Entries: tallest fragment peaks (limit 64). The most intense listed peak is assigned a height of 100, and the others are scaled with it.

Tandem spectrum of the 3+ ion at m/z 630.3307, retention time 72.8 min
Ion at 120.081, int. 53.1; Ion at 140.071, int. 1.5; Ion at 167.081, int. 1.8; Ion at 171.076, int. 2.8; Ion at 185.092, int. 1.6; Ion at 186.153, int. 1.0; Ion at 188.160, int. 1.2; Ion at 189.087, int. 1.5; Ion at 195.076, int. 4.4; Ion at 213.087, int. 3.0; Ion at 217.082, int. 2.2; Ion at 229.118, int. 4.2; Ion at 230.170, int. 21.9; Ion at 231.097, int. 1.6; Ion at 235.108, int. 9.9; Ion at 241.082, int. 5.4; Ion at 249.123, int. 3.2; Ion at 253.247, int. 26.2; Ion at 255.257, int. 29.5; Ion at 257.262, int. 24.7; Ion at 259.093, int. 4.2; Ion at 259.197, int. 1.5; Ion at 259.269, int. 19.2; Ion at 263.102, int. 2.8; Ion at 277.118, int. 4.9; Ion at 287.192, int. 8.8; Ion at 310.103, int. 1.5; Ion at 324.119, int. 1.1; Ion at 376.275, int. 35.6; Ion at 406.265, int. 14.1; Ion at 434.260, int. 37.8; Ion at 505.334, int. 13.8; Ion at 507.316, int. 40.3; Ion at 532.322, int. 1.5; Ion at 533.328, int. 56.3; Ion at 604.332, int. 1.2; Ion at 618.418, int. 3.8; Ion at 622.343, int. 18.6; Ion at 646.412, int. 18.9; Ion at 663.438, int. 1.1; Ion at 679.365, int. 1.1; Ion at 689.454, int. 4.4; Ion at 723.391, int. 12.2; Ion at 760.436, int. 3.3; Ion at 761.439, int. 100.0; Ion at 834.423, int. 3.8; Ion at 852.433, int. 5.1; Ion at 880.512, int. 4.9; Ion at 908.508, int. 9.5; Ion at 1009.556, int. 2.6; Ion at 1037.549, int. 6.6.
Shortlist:
1) [TMT6plex]-GFVIDFEETDMK[TMT6plex]: 0.99
Formula: C80[13C]8H135N15[15N]2O26S
Calculated monoisotopic mass: 1887.9694 Da
Error: +0.5 ppm
Backbone bonds with an ion: 11 of 11
Species: Pisum sativum
Neutral mass: 1887.970 Da
Order taken from the database: none
Peaks accounted for: F immonium = 120.081, int. TD-CO = 189.087, int. ET-H2O = 213.087, int. TD = 217.082, int. ID = 229.118, whole tag = 230.170, int. ET = 231.097, int. DF-CO = 235.108, int. EE-H2O = 241.082, int. FE-CO = 249.123, int. EE = 259.093, a(1) = 259.197, int. DF = 263.102, int. FE = 277.118, b(1) = 287.192, y(1) = 376.275, a(2) = 406.265, b(2) = 434.260, a(3) = 505.334, y(2) = 507.316, b(3) = 533.328, y(3)-H2O = 604.332, a(4) = 618.418, y(3) = 622.343, b(4) = 646.412, y(4) = 723.391, b(5) = 761.439, y(5)-H2O = 834.423, y(5) = 852.433, a(6) = 880.512, b(6) = 908.508, a(7) = 1009.556, b(7) = 1037.549

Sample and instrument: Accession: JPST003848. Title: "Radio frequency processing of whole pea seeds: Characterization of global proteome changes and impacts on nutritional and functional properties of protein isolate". The sample analysed here came from Lathyrus oleraceus subsp. oleraceus. Experimental condition: material: seed protein isolate. For digestion, trypsin was used. Instrument for these spectra: Q Exactive.